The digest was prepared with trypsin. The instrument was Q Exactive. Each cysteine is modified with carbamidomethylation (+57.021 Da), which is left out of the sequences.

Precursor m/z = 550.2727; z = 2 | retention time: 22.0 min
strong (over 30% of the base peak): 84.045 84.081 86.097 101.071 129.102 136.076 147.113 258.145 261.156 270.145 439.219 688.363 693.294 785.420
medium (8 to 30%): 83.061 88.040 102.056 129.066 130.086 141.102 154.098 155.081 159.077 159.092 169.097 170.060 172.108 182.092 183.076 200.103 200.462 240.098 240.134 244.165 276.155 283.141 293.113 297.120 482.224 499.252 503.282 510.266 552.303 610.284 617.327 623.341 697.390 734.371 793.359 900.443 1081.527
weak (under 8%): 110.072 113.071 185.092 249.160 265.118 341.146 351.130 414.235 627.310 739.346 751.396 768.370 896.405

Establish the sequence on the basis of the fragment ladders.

Given a precursor m/z of 550.2727 and a charge of 2+, the neutral mass equals 1098.531 Da.

Series: y; read from: C-terminus; start: water plus a proton (19.018):
y1 147.113: +128.095 = K
y2 276.155: +129.042 = E
y4 503.282: +227.127 = a gap that could be A + R, or L/I + N, or Q + V
y5 617.327: +114.045 = N
y6 688.363: +71.036 = A
y7 785.420: +97.057 = P
y8 900.443: +115.023 = D
Gap from the last y ion to MH+: 199.10 = a gap that could be A + Q

From these steps alone: (199.10 Da)DPAN(227.127 Da)EK.

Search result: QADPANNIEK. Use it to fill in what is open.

QA weighs 199.096, for the gap of 199.10.
NI weighs 227.127, for the gap of 227.127.
The whole peptide comes to 1098.531 Da, against 1098.531 measured.

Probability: 99%
Interpreted peaks:
y1: 147.113
y2: 276.155
y4: 503.282
y5: 617.327
y6: 688.363
y7: 785.420
y8: 900.443
b2: 200.103
y1-H2O: 129.102
y1-NH3: 130.086
y2-H2O: 258.145
b2-H2O: 182.092
b2-NH3: 183.076
b3-H2O: 297.120
b7-H2O: 693.294
a1: 101.071
a2: 172.108
PAN internal: 283.141
PANNI internal: 510.266
immonium E-H2O: 84.045
immonium K-NH3: 84.081
immonium L/I: 86.097
immonium D: 88.040
immonium E: 102.056